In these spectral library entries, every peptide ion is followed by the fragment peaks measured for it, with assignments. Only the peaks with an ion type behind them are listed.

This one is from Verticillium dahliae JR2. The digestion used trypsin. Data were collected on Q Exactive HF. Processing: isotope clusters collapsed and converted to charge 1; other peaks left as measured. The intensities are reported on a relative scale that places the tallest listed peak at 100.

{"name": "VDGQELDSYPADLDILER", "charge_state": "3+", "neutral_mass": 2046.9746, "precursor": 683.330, "peaks": [[141.102,10,"internal PA-CO"],[169.097,6,"internal PA"],[173.056,1,"internal DG"],[175.119,13,"y1"],[186.087,5,"internal GQ"],[187.108,2,"a2"],[201.123,5,"internal LD-CO"],[215.102,5,"b2"],[229.118,2,"internal LD"],[243.134,2,"internal EL"],[284.125,21,"internal PAD"],[287.136,1,"y2-NH3"],[301.114,5,"internal DGQ"],[304.160,5,"y2"],[315.131,2,"internal GQE"],[342.205,1,"internal LDI"],[344.144,2,"internal DLD"],[397.209,2,"internal PADL"],[417.248,10,"y3"],[430.159,8,"internal DGQE"],[447.187,2,"internal YPAD"],[512.233,7,"internal PADLD"],[529.221,4,"b5"],[530.330,26,"y4"],[642.308,2,"b6"],[645.357,33,"y5"],[757.331,4,"b7"],[758.443,26,"y6"],[826.355,6,"b8-H2O"],[844.377,2,"b8"],[873.468,50,"y7"],[944.503,38,"y8"],[989.412,2,"b9-H2O"],[1007.442,1,"b9"],[1041.557,100,"y9"]]}
Posterior probability: 0.99

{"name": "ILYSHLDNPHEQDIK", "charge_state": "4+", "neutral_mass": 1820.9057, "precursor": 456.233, "peaks": [[129.103,42,"y1-H2O"],[130.087,29,"y1-NH3"],[136.076,49,"Y immonium"],[147.113,43,"y1"],[197.104,8,"internal SH-CO"],[199.181,26,"a2"],[223.154,4,"internal HL-CO"],[225.098,55,"internal SH"],[227.176,5,"b2"],[235.120,7,"internal PH"],[242.186,7,"y2-H2O"],[249.159,29,"internal LY-CO"],[251.149,6,"internal HL"],[260.197,100,"y2"],[277.155,6,"internal LY"],[338.181,6,"internal SHL"],[370.151,3,"internal YSH-H2O"],[388.159,5,"internal YSH"],[433.724,4,"y7(2+)"],[510.195,13,"internal HEQD"],[607.244,21,"internal PHEQD"],[614.317,4,"y5-H2O"],[632.326,17,"y5"],[716.838,4,"y12(2+)"],[769.380,5,"y6"],[866.433,5,"y7"],[1095.502,11,"y9"]]}
Posterior probability: 0.99

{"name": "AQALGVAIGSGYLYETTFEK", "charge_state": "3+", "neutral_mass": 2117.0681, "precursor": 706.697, "peaks": [[183.077,11,"b2-NH3"],[200.103,29,"b2"],[242.148,9,"internal ALG"],[271.140,30,"b3"],[423.224,12,"y3"],[524.272,11,"y4"],[611.355,13,"b7"],[625.317,23,"y5"],[754.360,34,"y6"],[917.426,100,"y7"],[1030.515,14,"y8"],[1394.642,15,"y12"]]}
Posterior probability: 0.99

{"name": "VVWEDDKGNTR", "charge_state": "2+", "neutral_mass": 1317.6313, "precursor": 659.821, "peaks": [[159.091,47,"W immonium"],[171.149,46,"a2"],[175.119,5,"y1"],[199.144,12,"b2"],[286.155,3,"internal VW"],[316.129,3,"internal WE"],[385.221,3,"b3"],[403.192,3,"y7(2+)"],[447.231,15,"y4"],[514.266,3,"b4"],[552.236,5,"y9-NH3(2+)"],[575.325,22,"y5"],[610.296,3,"y10(2+)"],[690.356,14,"y6"],[805.381,35,"y7"],[934.422,38,"y8"],[1120.504,100,"y9"]]}
Posterior probability: 0.99